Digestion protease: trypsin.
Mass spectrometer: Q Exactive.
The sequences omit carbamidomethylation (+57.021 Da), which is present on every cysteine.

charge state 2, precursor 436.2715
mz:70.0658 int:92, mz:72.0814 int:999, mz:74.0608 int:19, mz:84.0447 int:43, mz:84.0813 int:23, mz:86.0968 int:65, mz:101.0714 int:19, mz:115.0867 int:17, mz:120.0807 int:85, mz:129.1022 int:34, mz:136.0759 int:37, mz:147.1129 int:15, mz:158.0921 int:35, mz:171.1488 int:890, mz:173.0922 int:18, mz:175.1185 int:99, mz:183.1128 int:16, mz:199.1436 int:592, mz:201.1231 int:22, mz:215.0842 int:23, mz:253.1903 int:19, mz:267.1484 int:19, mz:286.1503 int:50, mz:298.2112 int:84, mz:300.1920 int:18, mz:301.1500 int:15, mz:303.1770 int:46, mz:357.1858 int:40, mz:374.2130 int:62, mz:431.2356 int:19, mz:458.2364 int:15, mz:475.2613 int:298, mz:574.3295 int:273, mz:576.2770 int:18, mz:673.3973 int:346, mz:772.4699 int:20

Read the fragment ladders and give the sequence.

For precursor m/z 436.2715 and charge 2+: neutral mass 870.528 Da.

y series, read from the C-terminus, beginning at water plus a proton (19.018):
y1 175.1185: +156.1007 = R
y? 303.1770: +128.0585 = a gap consistent with Q, or A + G
y? 374.2130: +71.0360 = A
y? 475.2613: +101.0483 = T
y? 574.3295: +99.0682 = V
y? 673.3973: +99.0678 = V
y? 772.4699: +99.0726 = V
Remaining mass between the last y ion and MH+: 99.07 = V

b series read N-terminus first; origin at a proton (1.007):
b2 199.1436: +198.1363 = a gap consistent with V + V
b3 298.2112: +99.0676 = V

Putting the steps together: VVVVTA[128.0585]R. This is not a full sequence.

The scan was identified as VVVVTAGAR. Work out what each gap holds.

GA weighs 128.059, for the gap of 128.0585.
The whole peptide comes to 870.529 Da, against 870.528 measured.

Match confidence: high, 99%
Peaks accounted for: imm. V (72.0814); imm. T (74.0608); y(1)-NH3 (158.0921); a(2) (171.1488); internal TA (173.0922); y(1) (175.1185); internal VT-H2O (183.1128); b(2) (199.1436); internal VT (201.1231); y(3)-NH3 (286.1503); b(3) (298.2112); internal VVT (300.1920); internal TAGA (301.1500); y(3) (303.1770); y(4)-NH3 (357.1858); y(4) (374.2130); y(5)-NH3 (458.2364); y(5) (475.2613); y(6) (574.3295); y(7) (673.3973); y(8) (772.4699)